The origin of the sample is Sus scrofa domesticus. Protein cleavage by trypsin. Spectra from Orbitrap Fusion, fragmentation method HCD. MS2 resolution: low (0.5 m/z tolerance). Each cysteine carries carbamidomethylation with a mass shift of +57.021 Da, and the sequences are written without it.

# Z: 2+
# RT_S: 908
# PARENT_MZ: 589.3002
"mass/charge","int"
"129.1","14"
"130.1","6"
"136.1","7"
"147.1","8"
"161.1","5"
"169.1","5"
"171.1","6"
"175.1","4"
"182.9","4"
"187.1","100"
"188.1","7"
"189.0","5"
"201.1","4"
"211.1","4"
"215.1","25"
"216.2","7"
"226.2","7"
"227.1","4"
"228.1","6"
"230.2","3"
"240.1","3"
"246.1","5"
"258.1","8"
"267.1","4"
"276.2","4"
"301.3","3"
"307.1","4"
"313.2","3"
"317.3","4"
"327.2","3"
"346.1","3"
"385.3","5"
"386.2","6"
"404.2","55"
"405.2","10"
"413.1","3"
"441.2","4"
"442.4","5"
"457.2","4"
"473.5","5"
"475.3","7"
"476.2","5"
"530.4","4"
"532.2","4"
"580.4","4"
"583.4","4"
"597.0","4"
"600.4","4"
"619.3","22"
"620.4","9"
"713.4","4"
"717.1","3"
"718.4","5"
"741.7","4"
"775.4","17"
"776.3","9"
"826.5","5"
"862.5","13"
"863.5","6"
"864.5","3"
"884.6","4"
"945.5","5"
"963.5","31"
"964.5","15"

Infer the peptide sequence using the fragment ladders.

The precursor ion (m/z 589.3002, charge 2+) has a neutral mass of 1176.586 Da.

Stepping through the y ions from the C-terminus, beginning from water plus a proton (19.018):
y1 147.1: +128.1 = K/Q
y2 307.1: +160.0 = C(+57.02)
y3 404.2: +97.1 = P
y4 475.3: +71.1 = A
y6 619.3: +144.0 = a gap that may be G + S (this step gives no order)
y7 718.4: +99.1 = V
y8 775.4: +57.0 = G
y9 862.5: +87.1 = S
y10 963.5: +101.0 = T
MH+ - last y ion: 214.1 = a gap that may be D + V, or L/I + T (this step gives no order)

So far the sequence reads <214.1>TSGV<144.0>APC(K/Q), with masses in place of the unread parts.

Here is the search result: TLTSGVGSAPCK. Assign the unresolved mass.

TL weighs 214.132, for the gap of 214.1.
GS weighs 144.053, for the gap of 144.0.
Its calculated mass is 1176.581 Da, and the precursor gives 1176.586.

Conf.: confident, 99%
Identified fragments: 129.1 y1-H2O+, 147.1 y1+, 187.1 a2+, 215.1 b2+, 307.1 y2+, 385.3 b4-H2O+, 404.2 y3+, 405.2 y3+ 13C, 475.3 y4+, 619.3 y6+, 620.4 y6+ 13C, 718.4 y7+, 775.4 y8+, 776.3 y8+ 13C, 862.5 y9+, 863.5 y9+ 13C, 945.5 y10-H2O+, 963.5 y10+, 964.5 y10+ 13C